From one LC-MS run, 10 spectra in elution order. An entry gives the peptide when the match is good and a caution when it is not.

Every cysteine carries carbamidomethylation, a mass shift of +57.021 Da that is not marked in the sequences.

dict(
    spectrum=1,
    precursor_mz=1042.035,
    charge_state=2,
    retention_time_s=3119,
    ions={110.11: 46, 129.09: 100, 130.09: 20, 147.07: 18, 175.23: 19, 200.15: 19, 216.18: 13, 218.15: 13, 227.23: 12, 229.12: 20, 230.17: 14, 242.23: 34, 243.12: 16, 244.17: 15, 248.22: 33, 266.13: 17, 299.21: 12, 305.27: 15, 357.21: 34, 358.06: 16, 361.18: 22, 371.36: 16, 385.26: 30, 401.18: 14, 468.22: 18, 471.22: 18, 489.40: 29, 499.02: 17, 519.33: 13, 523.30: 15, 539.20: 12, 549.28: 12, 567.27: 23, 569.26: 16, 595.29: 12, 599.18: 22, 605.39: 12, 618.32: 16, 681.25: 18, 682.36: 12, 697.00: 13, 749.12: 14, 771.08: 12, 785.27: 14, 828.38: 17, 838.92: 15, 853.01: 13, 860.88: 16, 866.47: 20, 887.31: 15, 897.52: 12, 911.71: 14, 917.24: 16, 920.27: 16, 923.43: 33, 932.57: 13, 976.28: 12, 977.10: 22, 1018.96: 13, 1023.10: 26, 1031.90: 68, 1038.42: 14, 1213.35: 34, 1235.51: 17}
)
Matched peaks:
  147.07 y1 +K
  248.22 y2 +T
  361.18 y3 +L
  489.40 y4 +K
  618.32 y5 +E
  866.47 y7 +TF
  923.43 y8 +G
  1038.42 y9 +D
  242.23 b2 +LK
  357.21 b3 +D
  599.18 b5 +LE
  828.38 b7 +TQ
  129.09 y1-18
  471.22 y4-18
  897.52 b8-18
  887.31 a8
Proposed peptide: LKDLETQSQ[Deamidated]DGTFEKLTK with an M+1 precursor
Match confidence: 0.65
Other possibilities: LKDLETQ[Deamidated]SQDGTFEKLTK with an M+1 precursor (prob. 0.15); LKDLETQSQDGTFEKLTK with an M+2 precursor (prob. 0.10)
Deamidation and a 13C precursor both add about 1 Da.

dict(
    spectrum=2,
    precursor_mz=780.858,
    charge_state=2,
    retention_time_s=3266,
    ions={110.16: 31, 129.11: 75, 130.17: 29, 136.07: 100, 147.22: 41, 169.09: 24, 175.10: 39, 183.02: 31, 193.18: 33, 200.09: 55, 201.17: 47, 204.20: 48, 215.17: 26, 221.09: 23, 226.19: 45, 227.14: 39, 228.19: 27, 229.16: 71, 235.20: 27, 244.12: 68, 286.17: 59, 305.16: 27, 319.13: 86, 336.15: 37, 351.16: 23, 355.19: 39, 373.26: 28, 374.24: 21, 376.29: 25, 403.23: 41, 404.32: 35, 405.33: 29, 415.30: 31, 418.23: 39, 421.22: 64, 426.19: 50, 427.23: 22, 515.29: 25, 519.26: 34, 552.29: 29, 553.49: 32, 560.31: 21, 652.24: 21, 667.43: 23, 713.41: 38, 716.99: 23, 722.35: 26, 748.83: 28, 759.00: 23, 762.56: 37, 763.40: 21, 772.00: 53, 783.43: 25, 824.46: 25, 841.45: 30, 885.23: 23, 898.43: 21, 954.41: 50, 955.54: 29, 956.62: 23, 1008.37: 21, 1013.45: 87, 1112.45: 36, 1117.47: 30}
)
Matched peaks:
  147.22 y1 +K
  204.20 y2 +G
  319.13 y3 +N[Deamidated]
  418.23 y4 +V
  519.26 y5 +T
  783.43 y7 +TY
  898.43 y8 +D
  1013.45 y9 +D
  1112.45 y10 +V
  229.16 b2 +LD
  286.17 b3 +G
  129.11 y1-18
  421.22 a4
  772.00 parent-18^2
  136.07 imm(Y)
Proposed peptide: LDGYVDDTYTVN[Deamidated]GK
Match confidence: 0.99
Other possibilities: nothing close
Organism: Salmonella phage; Residues whose order the peaks leave open: L1-D2, T8-Y9

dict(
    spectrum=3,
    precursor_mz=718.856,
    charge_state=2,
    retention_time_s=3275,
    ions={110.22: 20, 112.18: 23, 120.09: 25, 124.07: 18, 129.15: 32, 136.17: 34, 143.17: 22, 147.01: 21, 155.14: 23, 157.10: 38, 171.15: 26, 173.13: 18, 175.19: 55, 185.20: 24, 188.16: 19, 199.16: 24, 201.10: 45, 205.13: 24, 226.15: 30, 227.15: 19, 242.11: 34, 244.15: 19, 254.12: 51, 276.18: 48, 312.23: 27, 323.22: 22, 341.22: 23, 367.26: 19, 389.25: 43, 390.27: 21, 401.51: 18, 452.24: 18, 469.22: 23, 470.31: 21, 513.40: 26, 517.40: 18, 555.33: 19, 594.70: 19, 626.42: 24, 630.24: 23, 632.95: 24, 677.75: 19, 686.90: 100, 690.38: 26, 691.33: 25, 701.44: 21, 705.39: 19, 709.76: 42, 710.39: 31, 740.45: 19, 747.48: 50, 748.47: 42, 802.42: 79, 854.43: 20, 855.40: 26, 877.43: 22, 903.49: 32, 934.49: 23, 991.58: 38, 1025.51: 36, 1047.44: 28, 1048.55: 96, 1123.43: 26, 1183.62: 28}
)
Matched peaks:
  175.19 y1 +R
  276.18 y2 +T
  690.38 y6
  747.48 y7 +G
  626.42 y13^2
  185.20 b2 +IA
  242.11 b3 +G
  157.10 a2
  389.25 y3 or b4
  1047.44 y11 or b12
  709.76 parent-18^2
  120.09 imm(F)
Proposed peptide: IAGM[Oxidation]GGGEGPGFLTR with an M+1 precursor
Match confidence: 0.99
Other possibilities: nothing close
Organism: Salmonella phage; Residues whose order the peaks leave open: I1-A2, M4-E8, P10-L13

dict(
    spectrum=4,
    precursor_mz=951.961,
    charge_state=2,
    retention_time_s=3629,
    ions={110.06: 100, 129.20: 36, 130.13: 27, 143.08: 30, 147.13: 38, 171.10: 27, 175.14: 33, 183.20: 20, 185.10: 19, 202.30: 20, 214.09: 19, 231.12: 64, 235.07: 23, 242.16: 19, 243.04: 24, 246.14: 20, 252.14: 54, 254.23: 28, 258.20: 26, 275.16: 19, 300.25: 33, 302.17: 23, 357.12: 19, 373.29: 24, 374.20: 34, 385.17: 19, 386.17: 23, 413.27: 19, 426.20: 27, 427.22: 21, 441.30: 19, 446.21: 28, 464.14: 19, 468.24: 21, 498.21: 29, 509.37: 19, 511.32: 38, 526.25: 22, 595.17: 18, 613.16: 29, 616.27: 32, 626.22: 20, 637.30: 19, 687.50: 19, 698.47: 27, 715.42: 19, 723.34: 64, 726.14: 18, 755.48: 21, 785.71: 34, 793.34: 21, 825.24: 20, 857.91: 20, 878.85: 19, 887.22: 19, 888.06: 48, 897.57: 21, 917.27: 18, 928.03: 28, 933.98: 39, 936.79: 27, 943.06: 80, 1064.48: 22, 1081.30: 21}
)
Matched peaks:
  147.13 y1 +K
  374.20 y3 +NI
  511.32 y4 +H
  626.22 y5 +N[Deamidated]
  723.34 y6 +P
  252.14 b2 +HN
  498.21 b4 +MD
  613.16 b5 +D
  129.20 y1-18
  242.16 y2-18
  235.07 b2-17
  595.17 b5-18
  1064.48 y9 or b9-17
  943.06 parent-18^2
Proposed peptide: HNMDDILQNVPN[Deamidated]HNIK
Match confidence: 0.98
Other possibilities: nothing close
Residues whose order the peaks leave open: H1-N2, M3-D4, I6-V10, N14-I15

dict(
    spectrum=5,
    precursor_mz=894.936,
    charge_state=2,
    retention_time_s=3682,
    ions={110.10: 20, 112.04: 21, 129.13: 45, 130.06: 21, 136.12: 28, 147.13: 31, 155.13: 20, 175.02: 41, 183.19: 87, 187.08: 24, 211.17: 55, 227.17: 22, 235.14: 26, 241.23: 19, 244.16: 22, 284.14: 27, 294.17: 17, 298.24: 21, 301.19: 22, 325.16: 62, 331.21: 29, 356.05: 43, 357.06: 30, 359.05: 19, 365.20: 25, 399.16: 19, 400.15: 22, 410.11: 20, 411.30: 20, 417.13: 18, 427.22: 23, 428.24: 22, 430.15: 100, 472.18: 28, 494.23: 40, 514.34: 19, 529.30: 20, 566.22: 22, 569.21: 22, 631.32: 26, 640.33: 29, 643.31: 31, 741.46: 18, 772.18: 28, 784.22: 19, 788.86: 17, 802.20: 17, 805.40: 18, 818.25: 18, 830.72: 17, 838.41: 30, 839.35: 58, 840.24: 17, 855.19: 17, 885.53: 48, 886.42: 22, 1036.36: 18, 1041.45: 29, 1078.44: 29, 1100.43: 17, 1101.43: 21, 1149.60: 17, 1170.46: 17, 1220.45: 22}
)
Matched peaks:
  175.02 y1 +R
  331.21 y3 +GV
  494.23 y4 +Y
  631.32 y5 +H
  1078.44 y9
  1149.60 y10 +A
  1220.45 y11 +A
  211.17 b2 +[Delta:H(2)C(2)]-AI
  325.16 b3 +N
  569.21 b5 +ED
  640.33 b6 +A
  183.19 a2
  885.53 parent-18^2
  110.10 imm(H)
  136.12 imm(Y)
Proposed peptide: [Delta:H(2)C(2)]-AINEDAAGNYIHYGVR
Match confidence: 0.85
Other possibilities: nothing close
Residues whose order the peaks leave open: A1-I2, E4-D5, G8-I11, G14-V15

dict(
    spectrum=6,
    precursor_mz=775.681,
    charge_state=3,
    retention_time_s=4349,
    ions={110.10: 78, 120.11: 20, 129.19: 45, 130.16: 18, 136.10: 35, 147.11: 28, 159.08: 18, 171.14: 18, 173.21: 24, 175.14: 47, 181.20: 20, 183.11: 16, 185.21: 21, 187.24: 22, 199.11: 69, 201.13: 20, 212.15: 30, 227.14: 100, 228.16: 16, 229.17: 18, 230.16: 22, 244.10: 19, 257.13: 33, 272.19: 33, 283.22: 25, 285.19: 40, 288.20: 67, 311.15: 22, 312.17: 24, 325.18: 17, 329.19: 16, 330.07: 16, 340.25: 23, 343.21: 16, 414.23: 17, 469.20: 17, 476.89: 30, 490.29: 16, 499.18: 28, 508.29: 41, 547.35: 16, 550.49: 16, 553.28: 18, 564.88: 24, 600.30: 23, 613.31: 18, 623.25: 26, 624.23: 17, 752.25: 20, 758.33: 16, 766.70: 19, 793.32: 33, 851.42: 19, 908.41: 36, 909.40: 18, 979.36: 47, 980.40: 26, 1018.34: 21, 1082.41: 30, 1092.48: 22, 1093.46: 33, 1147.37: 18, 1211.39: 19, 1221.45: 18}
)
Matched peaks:
  175.14 y1 +R
  288.20 y2 +L
  623.25 y5 +YGD
  312.17 y5^2
  285.19 b2 +HF
  758.33 b6
  257.13 a2
  851.42 y7 or b14^2
  110.10 imm(H)
  120.11 imm(F)
  136.10 imm(Y)
Proposed peptide: HFLNM[Oxidation]VCTHMADLDYGDLR with an M+1 precursor
Match confidence: 0.95
Other possibilities: nothing close
Residues whose order the peaks leave open: H1-F2, L3-V6, C7-D14, Y15-D17

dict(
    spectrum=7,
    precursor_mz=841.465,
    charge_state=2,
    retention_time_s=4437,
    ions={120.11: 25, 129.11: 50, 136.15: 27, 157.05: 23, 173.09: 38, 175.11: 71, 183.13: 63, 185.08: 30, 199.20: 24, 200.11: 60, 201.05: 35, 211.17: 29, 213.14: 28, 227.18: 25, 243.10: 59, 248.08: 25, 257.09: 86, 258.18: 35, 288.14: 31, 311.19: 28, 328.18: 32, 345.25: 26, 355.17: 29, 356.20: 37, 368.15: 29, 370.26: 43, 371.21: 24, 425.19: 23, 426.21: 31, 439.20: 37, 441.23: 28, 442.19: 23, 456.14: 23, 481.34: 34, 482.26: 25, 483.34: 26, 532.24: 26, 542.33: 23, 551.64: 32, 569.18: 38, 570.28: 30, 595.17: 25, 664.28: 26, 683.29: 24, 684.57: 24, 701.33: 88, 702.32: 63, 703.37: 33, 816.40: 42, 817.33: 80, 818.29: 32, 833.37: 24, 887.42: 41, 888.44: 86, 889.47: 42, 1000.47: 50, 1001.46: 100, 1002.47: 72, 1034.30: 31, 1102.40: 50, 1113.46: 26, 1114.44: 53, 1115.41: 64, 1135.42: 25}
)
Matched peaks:
  175.11 y1 +R
  701.33 y6
  816.40 y7 +N[Deamidated]
  887.42 y8 +A
  1000.47 y9 +L
  1113.46 y10 +I
  200.11 b2 +AQ
  257.09 b3 +G
  328.18 b4 +A
  456.14 b5 +Q
  569.18 b6 +L
  157.05 y1-18
  683.29 y6-18
  311.19 b4-17
  439.20 b5-17
  664.28 b7-18
  833.37 parent-17^2
Proposed peptide: AQGAQLILAN[Deamidated]GLNLER
Match confidence: 0.70
Other possibilities: AQGAQLILANGLN[Deamidated]LER (prob. 0.25)
The fragments leave the site open.

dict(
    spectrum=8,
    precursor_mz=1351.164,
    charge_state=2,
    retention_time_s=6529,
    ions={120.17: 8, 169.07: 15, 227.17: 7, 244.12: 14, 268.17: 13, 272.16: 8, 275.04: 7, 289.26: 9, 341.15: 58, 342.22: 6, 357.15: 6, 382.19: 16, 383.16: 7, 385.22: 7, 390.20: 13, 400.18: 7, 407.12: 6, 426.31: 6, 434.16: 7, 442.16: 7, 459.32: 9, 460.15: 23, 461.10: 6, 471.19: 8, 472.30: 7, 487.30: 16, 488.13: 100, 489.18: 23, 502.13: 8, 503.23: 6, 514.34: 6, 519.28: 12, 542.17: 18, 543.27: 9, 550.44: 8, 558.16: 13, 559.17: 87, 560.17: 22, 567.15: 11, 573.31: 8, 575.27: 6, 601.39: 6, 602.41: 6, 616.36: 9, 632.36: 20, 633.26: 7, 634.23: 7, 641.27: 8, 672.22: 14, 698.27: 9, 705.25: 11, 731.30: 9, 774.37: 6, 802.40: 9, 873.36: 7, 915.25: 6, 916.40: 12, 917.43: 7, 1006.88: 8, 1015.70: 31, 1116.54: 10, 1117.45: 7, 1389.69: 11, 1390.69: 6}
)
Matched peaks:
  289.26 y3 +AAK
  390.20 y4 +T
  519.28 y5 +E
  632.36 y6 +L
  731.30 y7 +V
  802.40 y8 +A
  916.40 y9 +N
  1116.54 y11 +SI
  1389.69 y14 +GTD
  1015.70 y20^2
  244.12 b2 +EN
  341.15 b3 +N[Ammonia-loss]
  488.13 b4 +F
  559.17 b5 +A
  672.22 b6 +L
  272.16 y3-17
  502.13 y5-17
  227.17 b2-17
  471.19 b4-17
  542.17 b5-17
  460.15 a4
  120.17 imm(F)
  489.18 b4 iso1
  560.17 b5 iso1
  633.26 y6 iso1
  917.43 y9 iso1
  1117.45 y11 iso1
  1390.69 y14 iso1
Proposed peptide: ENN[Ammonia-loss]FALPAVNCVGTDSINAVLETAAK
Match confidence: 0.55
Other possibilities: EN[Ammonia-loss]NFALPAVNCVGTDSINAVLETAAK (prob. 0.15)
The fragments leave the site open.

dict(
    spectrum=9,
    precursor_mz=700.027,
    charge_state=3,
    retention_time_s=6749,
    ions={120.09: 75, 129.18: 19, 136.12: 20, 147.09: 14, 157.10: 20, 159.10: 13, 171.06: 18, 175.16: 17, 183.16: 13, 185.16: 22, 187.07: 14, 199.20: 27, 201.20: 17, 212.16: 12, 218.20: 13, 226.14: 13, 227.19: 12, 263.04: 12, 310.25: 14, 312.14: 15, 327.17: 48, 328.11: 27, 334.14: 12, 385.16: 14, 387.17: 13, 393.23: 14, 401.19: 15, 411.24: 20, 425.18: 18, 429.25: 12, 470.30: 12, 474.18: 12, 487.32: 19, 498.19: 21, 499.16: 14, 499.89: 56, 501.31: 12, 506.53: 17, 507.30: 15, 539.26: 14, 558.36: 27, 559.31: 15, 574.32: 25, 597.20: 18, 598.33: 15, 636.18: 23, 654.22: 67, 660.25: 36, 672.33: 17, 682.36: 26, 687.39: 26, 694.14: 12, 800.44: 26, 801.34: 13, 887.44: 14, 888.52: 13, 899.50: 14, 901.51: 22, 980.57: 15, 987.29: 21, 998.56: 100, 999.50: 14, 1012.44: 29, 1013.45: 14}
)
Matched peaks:
  147.09 y1 +K
  218.20 y2 +A
  159.10 y3^2 +V
  487.32 y5 +GL
  574.32 y6 +S
  687.39 y7 +L
  800.44 y8 +L
  901.51 y9 +T
  998.56 y10 +P
  499.89 y10^2
  425.18 b4
  539.26 b5 +N
  654.22 b6 +D
  987.29 b9 +FAD
  636.18 b6-18
  694.14 parent-18^3
  120.09 imm(F)
  999.50 y10 iso1
Proposed peptide: [Delta:H(2)C(2)]-EGDPNDFADIPTLLSGLVAK
Match confidence: 0.85
Other possibilities: nothing close
Residues whose order the peaks leave open: E1-P4, F7-D9, G16-L17

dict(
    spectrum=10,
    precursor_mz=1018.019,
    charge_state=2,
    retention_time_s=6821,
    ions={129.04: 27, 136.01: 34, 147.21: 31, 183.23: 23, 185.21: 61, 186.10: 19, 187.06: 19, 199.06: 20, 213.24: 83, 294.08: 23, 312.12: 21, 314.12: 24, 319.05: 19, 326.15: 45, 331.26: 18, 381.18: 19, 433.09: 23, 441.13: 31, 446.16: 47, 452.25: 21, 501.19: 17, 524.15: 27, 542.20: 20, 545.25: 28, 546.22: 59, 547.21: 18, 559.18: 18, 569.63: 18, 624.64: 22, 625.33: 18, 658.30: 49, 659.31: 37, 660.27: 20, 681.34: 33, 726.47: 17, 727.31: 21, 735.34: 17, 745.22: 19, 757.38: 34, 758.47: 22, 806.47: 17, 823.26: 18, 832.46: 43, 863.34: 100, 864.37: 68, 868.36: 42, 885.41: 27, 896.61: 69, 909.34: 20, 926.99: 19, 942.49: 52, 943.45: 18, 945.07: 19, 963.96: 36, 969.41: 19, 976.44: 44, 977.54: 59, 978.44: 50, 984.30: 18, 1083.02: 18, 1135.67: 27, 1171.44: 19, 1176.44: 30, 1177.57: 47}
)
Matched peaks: nothing assigned
Proposed peptide: unknown

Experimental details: The material is from Salmonella phage SPN3US. Recorded for this sample: material: cells; medium: M9CA medium with glucose. Enzymatic digestion was performed using trypsin. Instrument = Orbitrap Fusion Lumos. Expect fragment mass errors of up to 0.5 m/z.